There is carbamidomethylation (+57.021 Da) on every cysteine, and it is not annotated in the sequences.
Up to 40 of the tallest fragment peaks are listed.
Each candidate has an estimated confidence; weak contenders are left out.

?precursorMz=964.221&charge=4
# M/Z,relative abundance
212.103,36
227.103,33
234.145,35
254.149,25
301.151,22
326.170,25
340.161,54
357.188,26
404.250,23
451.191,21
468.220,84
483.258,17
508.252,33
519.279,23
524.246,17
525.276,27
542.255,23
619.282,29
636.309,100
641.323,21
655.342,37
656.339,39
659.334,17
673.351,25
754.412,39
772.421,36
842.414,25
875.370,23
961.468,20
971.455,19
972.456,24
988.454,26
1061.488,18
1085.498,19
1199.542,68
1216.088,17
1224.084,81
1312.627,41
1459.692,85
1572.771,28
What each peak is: y2 +SK (234.145), y4 +AV (404.250), y5 +D (519.279), y6 +H (656.339), y7 +W (842.414), y8 +E (971.455), y9 +N (1085.498), y10 +N (1199.542), y11 +I (1312.627), y12 +F (1459.692), y13 +I (1572.771), y17^2 (1061.488), y20^2 +PEV (1224.084), b8 (673.351), b9 +V (772.421), b3-H2O (254.149), b8-H2O (655.342), b9-H2O (754.412), internal PN (212.103), internal PE (227.103), internal SAAA (301.151), internal PEV (326.170), internal PNQ (340.161), internal PNQQ (468.220), internal PAPNQ (508.252), internal PAPNQQ (636.309)
Leading candidate: LSAAATSAVPAPNQQPEVFCNQIFINNEWHDAVSK [0.90]
Explained intensity: 77%; From protein: Aldehyde dehydrogenase, mitochondrial (Aldh2, P11884); Organism: Rattus norvegicus; Measured neutral mass: 3852.855 Da; Cleavage: one end was not made by the enzyme

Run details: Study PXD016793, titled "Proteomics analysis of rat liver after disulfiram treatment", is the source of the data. In terms of species, the sample is from Rattus norvegicus. Sample details: strain: Sprague-Dawley; material: liver; treatment: disulfiram; dose: 100 mg/kg body weight; medium: standard diet; time: 12 weeks. The proteins underwent trypsin digestion. Note that the data were acquired on Q Exactive with HCD fragmentation.